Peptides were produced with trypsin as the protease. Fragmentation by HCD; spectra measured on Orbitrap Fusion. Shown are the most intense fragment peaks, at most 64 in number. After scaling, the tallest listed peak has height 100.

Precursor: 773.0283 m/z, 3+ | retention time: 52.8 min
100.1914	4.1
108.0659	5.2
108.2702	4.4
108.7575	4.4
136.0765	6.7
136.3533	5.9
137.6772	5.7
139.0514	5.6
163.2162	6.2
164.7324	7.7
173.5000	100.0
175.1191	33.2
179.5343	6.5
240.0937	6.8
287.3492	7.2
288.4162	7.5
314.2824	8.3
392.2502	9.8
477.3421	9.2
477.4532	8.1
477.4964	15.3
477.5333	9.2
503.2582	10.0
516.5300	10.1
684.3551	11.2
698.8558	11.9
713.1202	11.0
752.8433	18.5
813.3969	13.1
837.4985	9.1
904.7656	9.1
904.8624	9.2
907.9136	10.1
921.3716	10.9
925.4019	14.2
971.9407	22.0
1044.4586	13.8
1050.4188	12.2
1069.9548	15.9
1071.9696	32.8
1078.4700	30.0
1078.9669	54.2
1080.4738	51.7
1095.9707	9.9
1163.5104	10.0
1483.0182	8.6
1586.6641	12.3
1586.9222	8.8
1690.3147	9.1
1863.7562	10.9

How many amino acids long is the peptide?
Its length is 16 residues.

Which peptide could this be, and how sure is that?
  [TMTpro]-YSEEANRIEEC[Carbamidomethyl]EQAER (high, 99%)

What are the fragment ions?
m/z 136.0765: imm. Y
m/z 175.1191: y1+
m/z 503.2582: y4+
m/z 684.3551: b3+
m/z 698.8558: b9++
m/z 752.8433: y12++
m/z 813.3969: b4+
m/z 907.9136: b12++
m/z 921.3716: y7+
m/z 925.4019: y15++
m/z 971.9407: b13++
m/z 1050.4188: y8+
m/z 1071.9696: b15++
m/z 1163.5104: y9+

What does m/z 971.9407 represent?
m/z 971.9407 represents b13++, namely the first 13 residues (YSEEANRIEECEQ), charge 2+.

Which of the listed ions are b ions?
b3, b4, b9, b12, b13 and b15.